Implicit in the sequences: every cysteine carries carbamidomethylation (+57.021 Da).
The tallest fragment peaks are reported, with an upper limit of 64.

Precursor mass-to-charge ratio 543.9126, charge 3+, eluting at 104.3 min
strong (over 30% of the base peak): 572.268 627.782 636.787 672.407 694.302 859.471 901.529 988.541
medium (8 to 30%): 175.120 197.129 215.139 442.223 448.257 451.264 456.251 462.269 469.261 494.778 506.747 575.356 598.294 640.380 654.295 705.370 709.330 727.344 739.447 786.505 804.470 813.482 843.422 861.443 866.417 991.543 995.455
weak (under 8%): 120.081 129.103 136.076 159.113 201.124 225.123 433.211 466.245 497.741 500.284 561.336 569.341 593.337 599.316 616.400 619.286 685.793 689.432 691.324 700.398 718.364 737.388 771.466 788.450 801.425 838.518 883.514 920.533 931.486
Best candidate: ELDEMEREEFFR - 0.99
Modified residues: none | Elemental formula: C70H104N18O25S | Calculated mass: 1628.7141 Da | Intensity explained: 36% | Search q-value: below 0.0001 | Taxon: Toxoplasma gondii
Fragment matches: 694.302 y(10)++, 572.268 y(8)++, 636.787 y(9)++, 627.782 y(9)-H2O++, 727.344 y(5)+, 506.747 y(7)++, 995.455 y(7)-NH3+, 866.417 y(6)-NH3+, 175.120 y(1)+, 442.223 y(6)++, 709.330 y(5)-H2O+, 598.294 y(4)+, 469.261 y(3)+, 215.139 a(2)+, 120.081 imm. F, 685.793 y(10)-NH3++, 497.741 y(7)-H2O++, 225.123 b(2)-H2O+

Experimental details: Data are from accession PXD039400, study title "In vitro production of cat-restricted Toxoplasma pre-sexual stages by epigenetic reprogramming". The study covers Homo sapiens and Toxoplasma gondii RH. Infected human fibroblasts were lysed in cell lysis buffer. Proteins were stacked on a NuPAGE gel and digested in-gel with trypsin. NanoLC-MS/MS used a 200 cm µPAC column, a 360-min gradient and a Q Exactive HF. Cleavage enzyme: trypsin. Note that the instrument was Q Exactive HF.